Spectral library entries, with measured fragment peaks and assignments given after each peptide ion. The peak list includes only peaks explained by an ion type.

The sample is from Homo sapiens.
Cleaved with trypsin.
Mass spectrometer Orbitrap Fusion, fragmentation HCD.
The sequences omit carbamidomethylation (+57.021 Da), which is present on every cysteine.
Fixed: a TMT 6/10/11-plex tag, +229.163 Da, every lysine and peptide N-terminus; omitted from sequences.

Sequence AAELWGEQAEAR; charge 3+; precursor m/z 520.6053
m/z 158.0918 intensidad 9 = y1-NH3
m/z 159.0915 intensidad 100 = imm. W
m/z 175.1188 intensidad 27 = y1
m/z 230.1700 intensidad 57 = intact tag
m/z 246.1554 intensidad 25 = y2
m/z 278.6445 intensidad 5 = y5-H2O^2
m/z 301.2054 intensidad 9 = b1
m/z 344.2505 intensidad 5 = a2
m/z 372.2449 intensidad 13 = b2
m/z 375.1996 intensidad 6 = y3
m/z 446.2350 intensidad 15 = y4
m/z 473.2906 intensidad 17 = a3
m/z 501.2863 intensidad 89 = b3
m/z 557.2653 intensidad 9 = y5-NH3
m/z 574.2840 intensidad 20 = y5
m/z 614.3709 intensidad 39 = b4
m/z 703.3329 intensidad 4 = y6
m/z 743.3334 intensidad 4 = y7-NH3
m/z 760.3560 intensidad 39 = y7
m/z 857.4697 intensidad 6 = b6
m/z 946.4282 intensidad 5 = y8
Confidence: confident

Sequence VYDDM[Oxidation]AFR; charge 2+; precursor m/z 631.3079
m/z 120.0806 intensidad 32 = imm. F
m/z 136.0759 intensidad 8 = imm. Y
m/z 158.0922 intensidad 14 = y1-NH3
m/z 175.1187 intensidad 43 = y1
m/z 230.1699 intensidad 100 = intact tag
m/z 301.2439 intensidad 22 = a1
m/z 305.1606 intensidad 15 = y2-NH3
m/z 322.1870 intensidad 6 = y2
m/z 329.2381 intensidad 20 = b1
m/z 393.2252 intensidad 8 = y3
m/z 394.1255 intensidad 3 = YDD internal
m/z 464.3064 intensidad 7 = a2
m/z 476.2616 intensidad 45 = y4-CH4SO
m/z 492.3024 intensidad 7 = b2
m/z 540.2592 intensidad 3 = y4
m/z 579.3373 intensidad 6 = a3
m/z 591.2871 intensidad 22 = y5-CH4SO
m/z 607.3281 intensidad 24 = b3
m/z 694.3611 intensidad 16 = a4
m/z 706.3113 intensidad 4 = y6-CH4SO
m/z 722.3550 intensidad 46 = b4
m/z 805.3925 intensidad 15 = b5-CH4SO
m/z 869.3784 intensidad 20 = y7-CH4SO
m/z 876.4286 intensidad 16 = b6-CH4SO
Confidence: confident

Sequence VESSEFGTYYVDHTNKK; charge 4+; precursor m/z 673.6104
m/z 120.0804 intensidad 78 = imm. F
m/z 136.0753 intensidad 100 = imm. Y
m/z 159.0758 intensidad 3 = GT internal
m/z 205.0971 intensidad 4 = FG internal
m/z 230.1698 intensidad 48 = intact tag
m/z 237.1233 intensidad 7 = TY-CO internal
m/z 253.0934 intensidad 5 = DH internal
m/z 265.1193 intensidad 4 = TY internal
m/z 299.1387 intensidad 7 = YY-CO internal
m/z 301.2435 intensidad 3 = a1
m/z 327.1324 intensidad 6 = YY internal
m/z 329.2379 intensidad 8 = b1
m/z 362.5654 intensidad 9 = y5^3
m/z 376.2756 intensidad 15 = y1
m/z 400.9057 intensidad 4 = y6^3
m/z 424.2909 intensidad 10 = y3^2
m/z 458.2818 intensidad 14 = b2
m/z 474.8150 intensidad 31 = y4^2
m/z 527.3002 intensidad 3 = b3-H2O
m/z 534.3401 intensidad 6 = y5-H2O^2
m/z 543.3448 intensidad 58 = y5^2
m/z 545.3126 intensidad 15 = b3
m/z 591.8539 intensidad 6 = y6-H2O^2
m/z 600.8571 intensidad 36 = y6^2
m/z 604.3503 intensidad 5 = a4
m/z 614.3352 intensidad 9 = b4-H2O
m/z 632.3431 intensidad 20 = b4
m/z 650.3917 intensidad 32 = y7^2
m/z 722.9190 intensidad 4 = y8-H2O^2
m/z 723.4083 intensidad 3 = y8-NH3^2
m/z 731.9227 intensidad 33 = y8^2
m/z 733.3911 intensidad 16 = a5
m/z 743.3823 intensidad 8 = b5-H2O
m/z 761.3860 intensidad 72 = b5
m/z 813.4548 intensidad 13 = y9^2
m/z 813.9558 intensidad 15 = y9^2 M+1
m/z 847.5709 intensidad 5 = y3
m/z 863.9739 intensidad 5 = y10^2
m/z 880.4630 intensidad 4 = a6
m/z 892.4954 intensidad 6 = y11^2
m/z 908.4509 intensidad 16 = b6
m/z 965.4781 intensidad 22 = b7
m/z 1038.5305 intensidad 6 = a8
m/z 1048.5156 intensidad 18 = b8-H2O
m/z 1066.5227 intensidad 19 = b8
m/z 1211.5713 intensidad 3 = b9-H2O
m/z 1229.5833 intensidad 7 = b9
Confidence: confident